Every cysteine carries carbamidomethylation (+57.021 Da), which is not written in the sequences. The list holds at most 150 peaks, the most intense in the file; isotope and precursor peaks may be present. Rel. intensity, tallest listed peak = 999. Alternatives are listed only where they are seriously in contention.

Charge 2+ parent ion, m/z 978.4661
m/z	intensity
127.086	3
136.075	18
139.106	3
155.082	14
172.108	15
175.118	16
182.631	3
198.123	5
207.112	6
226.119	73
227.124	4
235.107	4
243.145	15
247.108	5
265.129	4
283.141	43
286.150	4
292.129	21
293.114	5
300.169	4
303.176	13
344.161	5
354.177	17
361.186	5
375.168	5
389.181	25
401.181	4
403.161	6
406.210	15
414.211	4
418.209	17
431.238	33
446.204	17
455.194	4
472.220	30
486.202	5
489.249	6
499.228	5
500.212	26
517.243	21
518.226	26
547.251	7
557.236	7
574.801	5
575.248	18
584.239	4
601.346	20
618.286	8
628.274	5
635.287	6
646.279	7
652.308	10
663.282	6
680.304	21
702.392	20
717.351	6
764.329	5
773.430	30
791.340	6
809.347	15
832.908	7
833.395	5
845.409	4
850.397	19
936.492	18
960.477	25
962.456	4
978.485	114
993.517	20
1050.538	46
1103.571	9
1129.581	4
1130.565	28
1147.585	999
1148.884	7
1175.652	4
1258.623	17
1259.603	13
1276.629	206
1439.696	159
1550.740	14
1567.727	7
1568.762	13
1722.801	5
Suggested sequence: YAGPQYEPGGYATAVQQR (0.99)
Mods: none; Calculated monoisotopic mass: 1954.9173 Da; Precursor mass error: +0.2 ppm; Explained intensity: 83%; Bonds covered: 15 of 17; Protein match: Spectrin beta chain, non-erythrocytic 1 isoform X1 (LOC113507246, A0A7E5WZP3); Protein positions: 22-39; Taxon: Trichoplusia ni; Precursor neutral mass: 1954.918 Da
Peak annotations: 127.086 (internal GP-CO), 136.075 (imm. Y), 155.082 (internal GP), 175.118 (y1), 198.123 (internal PQ-CO), 207.112 (a2), 226.119 (internal PQ), 227.124 (internal PQ isotope), 235.107 (b2), 283.141 (internal GPQ), 286.150 (y2-NH3), 292.129 (b3), 293.114 (internal YE), 303.176 (y2), 354.177 (internal AGPQ), 361.186 (a4), 375.168 (internal PGGY), 389.181 (b4), 414.211 (y3-NH3), 431.238 (y3), 446.204 (internal GPQY), 489.249 (a5), 499.228 (b5-H2O), 500.212 (b5-NH3), 517.243 (b5), 518.226 (internal PQYE), 547.251 (internal PGGYAT), 601.346 (y5), 652.308 (a6), 663.282 (b6-NH3), 680.304 (b6), 702.392 (y6), 773.430 (y7), 791.340 (b7-H2O), 809.347 (b7), 832.908 (y15 2+), 936.492 (y8), 993.517 (y9), 1050.538 (y10), 1129.581 (y11-H2O), 1130.565 (y11-NH3), 1147.585 (y11), 1258.623 (y12-H2O), 1259.603 (y12-NH3), 1276.629 (y12), 1439.696 (y13), 1550.740 (y14-NH3)

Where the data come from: The study's record names Spodoptera frugiperda and Trichoplusia ni. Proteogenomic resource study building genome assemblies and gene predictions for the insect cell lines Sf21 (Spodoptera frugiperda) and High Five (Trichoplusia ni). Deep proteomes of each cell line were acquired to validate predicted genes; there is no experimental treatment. Proteolytic enzyme: trypsin. Fragments with a clear isotope pattern were recalculated as singly charged ions.